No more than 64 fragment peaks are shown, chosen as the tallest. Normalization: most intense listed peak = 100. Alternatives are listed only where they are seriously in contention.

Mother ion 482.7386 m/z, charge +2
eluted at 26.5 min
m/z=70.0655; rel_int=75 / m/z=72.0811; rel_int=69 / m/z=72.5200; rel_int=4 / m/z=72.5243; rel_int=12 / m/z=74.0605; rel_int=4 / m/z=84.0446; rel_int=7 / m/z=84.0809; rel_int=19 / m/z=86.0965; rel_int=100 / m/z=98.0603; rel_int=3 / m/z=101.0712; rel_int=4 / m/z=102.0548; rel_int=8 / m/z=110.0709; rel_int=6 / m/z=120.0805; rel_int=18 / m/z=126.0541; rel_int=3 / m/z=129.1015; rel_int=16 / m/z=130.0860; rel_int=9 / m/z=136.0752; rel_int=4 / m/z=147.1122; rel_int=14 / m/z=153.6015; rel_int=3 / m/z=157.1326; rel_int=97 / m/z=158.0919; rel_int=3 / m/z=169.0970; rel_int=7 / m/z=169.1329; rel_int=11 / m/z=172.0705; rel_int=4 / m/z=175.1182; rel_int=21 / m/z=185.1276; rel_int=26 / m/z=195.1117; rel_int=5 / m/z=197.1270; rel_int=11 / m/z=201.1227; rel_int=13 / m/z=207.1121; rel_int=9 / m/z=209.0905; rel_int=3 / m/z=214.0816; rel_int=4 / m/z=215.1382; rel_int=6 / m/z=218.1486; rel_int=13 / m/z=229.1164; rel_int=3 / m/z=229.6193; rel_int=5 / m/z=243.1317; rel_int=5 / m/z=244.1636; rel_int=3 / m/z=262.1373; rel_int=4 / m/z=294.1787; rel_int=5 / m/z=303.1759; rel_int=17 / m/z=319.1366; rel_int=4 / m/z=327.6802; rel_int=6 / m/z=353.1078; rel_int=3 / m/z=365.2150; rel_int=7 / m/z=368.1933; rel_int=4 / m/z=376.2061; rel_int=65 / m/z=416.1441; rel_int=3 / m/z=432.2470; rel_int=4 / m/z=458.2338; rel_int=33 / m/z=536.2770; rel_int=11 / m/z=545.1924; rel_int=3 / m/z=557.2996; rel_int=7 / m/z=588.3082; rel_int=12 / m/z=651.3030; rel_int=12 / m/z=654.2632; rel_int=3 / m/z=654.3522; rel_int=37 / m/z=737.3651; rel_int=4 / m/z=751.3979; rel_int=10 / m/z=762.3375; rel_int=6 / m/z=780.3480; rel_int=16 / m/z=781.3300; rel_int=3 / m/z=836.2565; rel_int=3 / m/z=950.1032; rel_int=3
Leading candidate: ALEDGNFAK, 0.99
Calculated mass: 963.4662 Da; Explained intensity: 43%; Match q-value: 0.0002; Precursor neutral mass: 963.463 Da
Peak identities:
m/z=70.0655; rel_int=75; id=none / m/z=72.0811; rel_int=69; id=none / m/z=72.5200; rel_int=4; id=none / m/z=72.5243; rel_int=12; id=none / m/z=74.0605; rel_int=4; id=none / m/z=84.0446; rel_int=7; id=imm E-H2O / m/z=84.0809; rel_int=19; id=imm K-NH3 / m/z=86.0965; rel_int=100; id=imm L/I / m/z=98.0603; rel_int=3; id=none / m/z=101.0712; rel_int=4; id=none / m/z=102.0548; rel_int=8; id=imm E / m/z=110.0709; rel_int=6; id=none / m/z=120.0805; rel_int=18; id=imm F / m/z=126.0541; rel_int=3; id=none / m/z=129.1015; rel_int=16; id=y_1-H2O / m/z=130.0860; rel_int=9; id=y_1-NH3 / m/z=136.0752; rel_int=4; id=none / m/z=147.1122; rel_int=14; id=y_1 / m/z=153.6015; rel_int=3; id=none / m/z=157.1326; rel_int=97; id=a_2 / m/z=158.0919; rel_int=3; id=none / m/z=169.0970; rel_int=7; id=none / m/z=169.1329; rel_int=11; id=none / m/z=172.0705; rel_int=4; id=none / m/z=175.1182; rel_int=21; id=none / m/z=185.1276; rel_int=26; id=b_2 / m/z=195.1117; rel_int=5; id=none / m/z=197.1270; rel_int=11; id=none / m/z=201.1227; rel_int=13; id=y_2-NH3 / m/z=207.1121; rel_int=9; id=none / m/z=209.0905; rel_int=3; id=none / m/z=214.0816; rel_int=4; id=none / m/z=215.1382; rel_int=6; id=none / m/z=218.1486; rel_int=13; id=y_2 / m/z=229.1164; rel_int=3; id=none / m/z=229.6193; rel_int=5; id=none / m/z=243.1317; rel_int=5; id=none / m/z=244.1636; rel_int=3; id=none / m/z=262.1373; rel_int=4; id=none / m/z=294.1787; rel_int=5; id=none / m/z=303.1759; rel_int=17; id=none / m/z=319.1366; rel_int=4; id=int GNF / m/z=327.6802; rel_int=6; id=none / m/z=353.1078; rel_int=3; id=none / m/z=365.2150; rel_int=7; id=y_3 / m/z=368.1933; rel_int=4; id=none / m/z=376.2061; rel_int=65; id=none / m/z=416.1441; rel_int=3; id=none / m/z=432.2470; rel_int=4; id=none / m/z=458.2338; rel_int=33; id=none / m/z=536.2770; rel_int=11; id=y_5 / m/z=545.1924; rel_int=3; id=none / m/z=557.2996; rel_int=7; id=none / m/z=588.3082; rel_int=12; id=none / m/z=651.3030; rel_int=12; id=y_6 / m/z=654.2632; rel_int=3; id=none / m/z=654.3522; rel_int=37; id=none / m/z=737.3651; rel_int=4; id=none / m/z=751.3979; rel_int=10; id=none / m/z=762.3375; rel_int=6; id=y_7-H2O / m/z=780.3480; rel_int=16; id=y_7 / m/z=781.3300; rel_int=3; id=none / m/z=836.2565; rel_int=3; id=none / m/z=950.1032; rel_int=3; id=none

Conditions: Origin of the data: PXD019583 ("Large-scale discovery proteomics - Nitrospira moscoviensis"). Taxon: Nitrospira moscoviensis. The sample: run type: fraction series; strain: M-1; genome: NZ_CP011801.1; material: cells; medium: NOB mineral salts medium with nitrite; setting: membrane bioreactor, steady state; extract: soluble protein fraction, high pH reversed-phase fractionated; fraction: high pH fraction 2. Peptides were produced with trypsin as the protease. Which instrument? Q Exactive.